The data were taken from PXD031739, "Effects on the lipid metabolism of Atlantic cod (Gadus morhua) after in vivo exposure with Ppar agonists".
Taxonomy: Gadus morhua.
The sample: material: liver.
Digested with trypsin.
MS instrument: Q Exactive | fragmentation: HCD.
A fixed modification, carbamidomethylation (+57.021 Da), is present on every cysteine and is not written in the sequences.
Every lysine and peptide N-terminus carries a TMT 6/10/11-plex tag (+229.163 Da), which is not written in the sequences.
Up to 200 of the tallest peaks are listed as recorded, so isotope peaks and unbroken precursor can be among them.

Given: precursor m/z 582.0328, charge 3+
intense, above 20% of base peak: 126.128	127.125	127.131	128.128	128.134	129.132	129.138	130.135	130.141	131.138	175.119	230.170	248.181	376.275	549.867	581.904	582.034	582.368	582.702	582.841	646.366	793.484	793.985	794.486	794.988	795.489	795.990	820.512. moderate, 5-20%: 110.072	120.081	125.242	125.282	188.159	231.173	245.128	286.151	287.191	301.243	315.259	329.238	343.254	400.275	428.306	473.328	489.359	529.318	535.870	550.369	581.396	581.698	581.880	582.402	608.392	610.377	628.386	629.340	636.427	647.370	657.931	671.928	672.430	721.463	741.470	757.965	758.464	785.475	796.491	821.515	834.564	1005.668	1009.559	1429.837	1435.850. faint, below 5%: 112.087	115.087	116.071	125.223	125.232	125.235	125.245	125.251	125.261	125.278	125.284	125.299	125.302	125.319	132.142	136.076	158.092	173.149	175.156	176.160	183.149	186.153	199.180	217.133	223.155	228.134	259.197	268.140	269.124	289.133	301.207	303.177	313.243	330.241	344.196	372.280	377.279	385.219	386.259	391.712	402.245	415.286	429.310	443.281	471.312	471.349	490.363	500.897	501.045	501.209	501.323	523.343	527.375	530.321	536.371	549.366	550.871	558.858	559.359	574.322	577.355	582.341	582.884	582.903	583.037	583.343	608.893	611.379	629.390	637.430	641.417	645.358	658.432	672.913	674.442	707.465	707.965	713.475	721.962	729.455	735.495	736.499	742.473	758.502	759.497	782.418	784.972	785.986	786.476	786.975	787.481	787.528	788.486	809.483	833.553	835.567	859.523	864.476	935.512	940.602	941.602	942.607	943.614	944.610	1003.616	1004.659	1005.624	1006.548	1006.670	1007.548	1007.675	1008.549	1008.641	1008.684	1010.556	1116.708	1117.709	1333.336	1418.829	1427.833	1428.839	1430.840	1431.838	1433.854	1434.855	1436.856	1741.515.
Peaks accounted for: y1 = 175.119, y2 = 303.177, y3 = 402.245, y5 = 646.366, y6 = 1003.616, y7 = 1116.708, y7++ = 558.858, y8++ = 608.392, y9++ = 672.913, y10++ = 729.455, b1 = 287.191, b2 = 400.275, b3 = 529.318, b4 = 628.386, b5 = 741.470, b6++ = 549.867, b8++ = 671.928, b9++ = 721.463, y1-NH3 = 158.092, y2-NH3 = 286.151, y3-NH3 = 385.219, y5-NH3 = 629.340, b4-H2O = 610.377, a1 = 259.197, a2 = 372.280, a3 = 501.323, a5 = 713.475, p+++ = 582.034, internal PFV = 344.196, immonium R-NH3 = 112.087, immonium F = 120.081, cleaved tag = 230.170, reporter = 126.128, reporter = 127.125, reporter = 127.131, reporter = 128.128, reporter = 128.134, reporter = 129.132, reporter = 129.138, reporter = 130.135, reporter = 130.141, reporter = 131.138, reporter isotope = 132.142, cleaved tag isotope = 231.173, b3 isotope = 530.321, b6++ isotope = 550.369, b6++ 2nd isotope = 550.871, y7++ isotope = 559.359, p+++ isotope = 582.368, p+++ 2nd isotope = 582.702, y8++ isotope = 608.893, b4-H2O isotope = 611.379, b4 isotope = 629.390, y5 isotope = 647.370, b8++ isotope = 672.430, b9++ isotope = 721.962, b5 isotope = 742.473, y7 isotope = 1117.709
Shortlist:
1. GLEVLKPFVQR (confidence 0.99)
Modified residues: only the fixed ones
Chemical formula: C76[13C]8H140N18[15N]2O19
Calculated monoisotopic mass: 1743.0813 Da
Precursor error: -2.7 ppm
Backbone bonds with an ion: 9 of 10
Protein's organism: Gadus morhua
Residues the ladder does not order: P7-F8
Likely also present: ALGIGFAMR [z=2] - b3 = 471.312, b5 = 641.417, b6 = 788.486, b7 = 859.523, y8 = 864.476